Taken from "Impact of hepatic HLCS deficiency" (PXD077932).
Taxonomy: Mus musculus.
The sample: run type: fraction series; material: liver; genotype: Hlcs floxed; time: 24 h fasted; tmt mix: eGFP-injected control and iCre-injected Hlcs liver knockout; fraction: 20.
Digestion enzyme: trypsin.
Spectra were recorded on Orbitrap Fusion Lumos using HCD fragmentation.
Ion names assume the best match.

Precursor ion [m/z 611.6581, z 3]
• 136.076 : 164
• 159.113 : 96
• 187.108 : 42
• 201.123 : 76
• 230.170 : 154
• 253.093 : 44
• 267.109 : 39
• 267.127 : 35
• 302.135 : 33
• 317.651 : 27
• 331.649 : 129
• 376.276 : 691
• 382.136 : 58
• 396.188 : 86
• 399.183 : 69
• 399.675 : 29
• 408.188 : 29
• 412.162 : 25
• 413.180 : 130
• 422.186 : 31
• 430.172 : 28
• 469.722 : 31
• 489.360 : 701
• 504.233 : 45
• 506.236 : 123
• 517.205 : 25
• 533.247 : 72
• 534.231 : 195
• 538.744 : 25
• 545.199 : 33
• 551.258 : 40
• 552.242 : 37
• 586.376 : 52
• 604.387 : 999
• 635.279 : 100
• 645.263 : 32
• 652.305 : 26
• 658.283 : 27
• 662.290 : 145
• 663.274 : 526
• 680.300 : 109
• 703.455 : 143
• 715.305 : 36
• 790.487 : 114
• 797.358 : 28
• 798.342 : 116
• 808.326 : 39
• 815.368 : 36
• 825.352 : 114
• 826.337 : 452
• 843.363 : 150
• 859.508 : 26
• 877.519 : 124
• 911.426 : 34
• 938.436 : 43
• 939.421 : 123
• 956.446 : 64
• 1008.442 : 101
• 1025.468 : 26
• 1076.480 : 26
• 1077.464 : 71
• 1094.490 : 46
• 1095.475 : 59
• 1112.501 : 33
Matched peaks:
376.276 → y1 +K[+229.1629]
489.360 → y2 +L
604.387 → y3 +D
703.455 → y4 +V
790.487 → y5 +S
877.519 → y6 +S
551.258 → b5
680.300 → b6 +E
843.363 → b7 +Y
422.186 → b7++
956.446 → b8 +L
586.376 → y3-H2O
859.508 → y6-H2O
396.188 → b4-H2O
533.247 → b5-H2O
534.231 → b5-NH3
267.127 → b5-H2O++
662.290 → b6-H2O
663.274 → b6-NH3
331.649 → b6-H2O++
825.352 → b7-H2O
826.337 → b7-NH3
413.180 → b7-H2O++
938.436 → b8-H2O
939.421 → b8-NH3
469.722 → b8-H2O++
1025.468 → b9-H2O
1112.501 → b10-H2O
652.305 → a6
815.368 → a7
159.113 → int(SV-CO)
187.108 → int(SV)
201.123 → int(LS)
253.093 → int(DH)
267.109 → int(HE)
302.135 → int(SVD)
382.136 → int(DHE)
412.162 → int(HEY-H2O)
430.172 → int(HEY)
545.199 → int(DHEY)
136.076 → immonium Y
230.170 → cleaved tag
Rank 1: QGIDHEYLSSVDLK[+229.1629], probability 0.99
Modifications: a TMT 6/10/11-plex tag on K14; Molecular formula: C78[13C]4H130N19[15N]O27; Share of listed intensity explained: 85%; Bond coverage: 9 of 13; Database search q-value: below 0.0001; Source protein: Peroxisomal sarcosine oxidase (Pipox, Q9D826); Taxon: Mus musculus; Neutral mass: 1831.952 Da; Order taken from the database: Q1-H5